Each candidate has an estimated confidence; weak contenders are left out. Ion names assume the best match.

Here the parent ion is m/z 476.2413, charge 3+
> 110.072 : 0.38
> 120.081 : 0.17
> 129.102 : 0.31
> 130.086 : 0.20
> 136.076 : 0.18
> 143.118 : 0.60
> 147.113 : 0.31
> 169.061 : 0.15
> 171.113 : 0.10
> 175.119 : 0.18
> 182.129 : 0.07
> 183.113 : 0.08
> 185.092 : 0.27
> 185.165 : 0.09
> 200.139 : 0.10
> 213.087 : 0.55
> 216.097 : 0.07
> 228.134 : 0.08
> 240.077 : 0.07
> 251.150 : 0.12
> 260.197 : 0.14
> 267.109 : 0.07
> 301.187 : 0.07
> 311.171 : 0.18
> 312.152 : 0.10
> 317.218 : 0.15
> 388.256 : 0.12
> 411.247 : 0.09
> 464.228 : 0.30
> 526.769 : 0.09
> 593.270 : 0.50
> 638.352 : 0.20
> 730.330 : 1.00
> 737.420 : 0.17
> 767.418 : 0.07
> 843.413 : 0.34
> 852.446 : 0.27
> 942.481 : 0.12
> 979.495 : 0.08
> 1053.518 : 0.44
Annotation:
mz,ion
175.119,y1 +R
464.228,y4 +AMS
593.270,y5 +E
730.330,y6 +H
843.413,y7 +L
942.481,y8 +V
1053.518,y9-NH3
526.769,y9-H2O^2
169.061,b2-H2O
216.097,a3
143.118,internal GL-CO
171.113,internal GL
200.139,internal QV-CO
228.134,internal QV
251.150,internal LH
267.109,internal HE
110.072,H immonium
Candidates:
#1 EGGLQVLHEAMSR [99%]
Elemental formula: C59H99N19O20S
Calculated mass: 1425.7034 Da
Error: -1.0 ppm
Share of listed intensity explained: 54%
Backbone bonds with an ion: 6 of 12
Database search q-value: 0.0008
Precursor neutral mass: 1425.702 Da

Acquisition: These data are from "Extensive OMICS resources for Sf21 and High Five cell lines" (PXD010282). The study's record names Spodoptera frugiperda and Trichoplusia ni. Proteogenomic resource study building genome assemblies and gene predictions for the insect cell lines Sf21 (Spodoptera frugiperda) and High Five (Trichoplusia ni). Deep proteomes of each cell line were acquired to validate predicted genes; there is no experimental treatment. Experimental condition: strain: Sf21; material: cells; extract: tryptic peptides, high pH reversed-phase prefractionated; method: MaxQuant Andromeda peak list, HCD FTMS. Proteins were subjected to digestion with trypsin. The peak lists were processed by MaxQuant, which moves fragments of known charge to their 1+ m/z.